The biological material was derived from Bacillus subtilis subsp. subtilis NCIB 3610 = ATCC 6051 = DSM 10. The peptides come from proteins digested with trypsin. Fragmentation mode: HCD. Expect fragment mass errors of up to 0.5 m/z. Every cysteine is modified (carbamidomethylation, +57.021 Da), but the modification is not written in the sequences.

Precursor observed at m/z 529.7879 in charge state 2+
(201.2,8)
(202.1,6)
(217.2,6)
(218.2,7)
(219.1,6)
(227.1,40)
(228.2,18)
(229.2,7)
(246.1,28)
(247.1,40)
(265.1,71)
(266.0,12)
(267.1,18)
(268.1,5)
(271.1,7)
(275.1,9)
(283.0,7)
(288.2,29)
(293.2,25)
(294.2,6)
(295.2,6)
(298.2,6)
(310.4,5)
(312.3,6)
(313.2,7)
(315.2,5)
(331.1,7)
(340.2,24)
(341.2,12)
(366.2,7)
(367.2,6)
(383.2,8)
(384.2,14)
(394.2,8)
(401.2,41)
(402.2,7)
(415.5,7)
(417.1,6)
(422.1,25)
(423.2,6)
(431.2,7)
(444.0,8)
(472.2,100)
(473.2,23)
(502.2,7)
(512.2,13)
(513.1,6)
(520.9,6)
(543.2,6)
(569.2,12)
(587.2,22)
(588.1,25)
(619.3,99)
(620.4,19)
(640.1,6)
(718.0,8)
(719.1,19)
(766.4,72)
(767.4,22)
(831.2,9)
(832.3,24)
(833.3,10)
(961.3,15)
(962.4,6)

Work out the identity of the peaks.
y(2) +LR (288.2), y(3) +L (401.2), y(4) +A (472.2), y(5) +F (619.3), y(6) +F (766.4), b(2) +EY (293.2), b(4) +FF (587.2), y(2)-NH3 (271.1), y(3)-H2O (383.2), y(3)-NH3 (384.2), b(2)-H2O (275.1), b(3)-H2O (422.1), b(4)-H2O (569.2), a(2) (265.1), precursor-H2O²⁺ (520.9), y(3)+i (402.2), b(3)-H2O+i (423.2), y(4)+i (473.2), y(5)+i (620.4), y(6)+i (767.4)

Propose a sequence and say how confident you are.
{"EYFFALLR": "confident"}

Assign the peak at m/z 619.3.
It is y(5) at m/z 619.3: the last 5 residues (FALLR), charge 1+.

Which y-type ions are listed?
y2, y3, y4, y5 and y6.

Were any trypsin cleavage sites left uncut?
There are none.

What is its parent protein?
Tryptophan synthase alpha chain (trpA, P07601), residues 106 to 113.